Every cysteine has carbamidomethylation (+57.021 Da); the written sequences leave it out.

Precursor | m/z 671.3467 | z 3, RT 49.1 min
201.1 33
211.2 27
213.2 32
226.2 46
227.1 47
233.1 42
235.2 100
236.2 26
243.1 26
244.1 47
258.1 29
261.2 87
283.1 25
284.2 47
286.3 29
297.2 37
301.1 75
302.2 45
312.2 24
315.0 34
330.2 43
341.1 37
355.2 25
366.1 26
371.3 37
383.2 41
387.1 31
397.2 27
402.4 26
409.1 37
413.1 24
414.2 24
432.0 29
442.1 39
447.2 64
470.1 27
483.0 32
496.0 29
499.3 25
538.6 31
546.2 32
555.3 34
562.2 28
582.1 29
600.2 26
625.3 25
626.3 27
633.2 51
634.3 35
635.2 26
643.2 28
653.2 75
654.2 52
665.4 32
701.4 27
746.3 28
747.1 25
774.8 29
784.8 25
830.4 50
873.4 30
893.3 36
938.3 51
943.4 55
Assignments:
261.2 → y2 +NK
447.2 → y3 +W
562.2 → y4 +D
633.2 → y5 +A
746.3 → y6 +L
893.3 → y7 +F
938.3 → y16^2
235.2 → b2 +HP
432.0 → b8^2
243.1 → y2-H2O
665.4 → parent-H2O^3
Best match: HPLTDKGIEQFLADWNK [99%]
Modified residues: none; Molecular formula: C92H138N24O27; Calculated monoisotopic mass: 2011.0163 Da; Intensity explained: 22%; Source protein: Transaldolase (tal, P19669); Position in protein: 196-212; Observed mass: 2011.018 Da; Order not shown by the fragments: L3-I8, E9-Q10, N16-K17

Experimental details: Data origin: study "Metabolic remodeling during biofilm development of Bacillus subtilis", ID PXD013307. Organism(s): Bacillus subtilis subsp. subtilis NCIB 3610 = ATCC 6051 = DSM 10. Experimental condition: strain: NCIB 3610; material: pellicle biofilm cells; time: 28 h. Protease used: trypsin. Ions fragmented via HCD. Expect fragment mass errors of up to 0.5 m/z.